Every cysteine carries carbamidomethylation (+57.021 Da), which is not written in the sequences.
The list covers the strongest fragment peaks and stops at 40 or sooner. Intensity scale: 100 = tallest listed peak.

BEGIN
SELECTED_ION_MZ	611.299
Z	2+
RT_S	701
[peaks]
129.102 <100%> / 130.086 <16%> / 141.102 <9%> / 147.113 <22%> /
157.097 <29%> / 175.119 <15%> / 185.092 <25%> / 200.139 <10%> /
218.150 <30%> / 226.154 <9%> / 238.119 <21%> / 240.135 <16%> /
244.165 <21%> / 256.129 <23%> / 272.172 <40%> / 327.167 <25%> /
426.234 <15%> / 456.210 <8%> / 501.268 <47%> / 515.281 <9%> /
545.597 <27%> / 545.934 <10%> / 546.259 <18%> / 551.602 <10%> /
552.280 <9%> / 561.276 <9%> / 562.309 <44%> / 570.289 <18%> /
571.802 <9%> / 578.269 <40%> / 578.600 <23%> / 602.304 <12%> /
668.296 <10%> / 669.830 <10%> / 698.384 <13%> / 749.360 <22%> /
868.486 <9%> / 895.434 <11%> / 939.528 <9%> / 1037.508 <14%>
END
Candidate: SPAAVKS(ph)PGEAK (0.99)
Chemical formula: C49H85N14O20P
Cleavages seen: 7 of 11
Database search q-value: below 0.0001
Measured neutral mass: 1220.583 Da
Order taken from the database: S1-P2, K6-S7, P8-E10
Interpreted peaks: y1 147.11; y2 218.15; y5 501.27; y8 895.43; y10 1037.51; b2 185.09; b3 256.13; b4 327.17; b5 426.23; y1-H2O 129.10; y1-NH3 130.09; y2-H2O 200.14; y6-H3PO4 570.29; y7-H3PO4 698.38; y9-H3PO4 868.49; y10-H3PO4 939.53; b3-H2O 238.12; a2 157.10; precursor-H3PO4^2+ 562.31; PAA internal 240.14

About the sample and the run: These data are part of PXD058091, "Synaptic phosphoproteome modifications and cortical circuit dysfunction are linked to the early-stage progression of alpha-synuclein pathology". Sampled organism(s): Mus musculus. Proteins were subjected to digestion with trypsin. How were the spectra acquired? On Orbitrap Fusion Lumos, using HCD.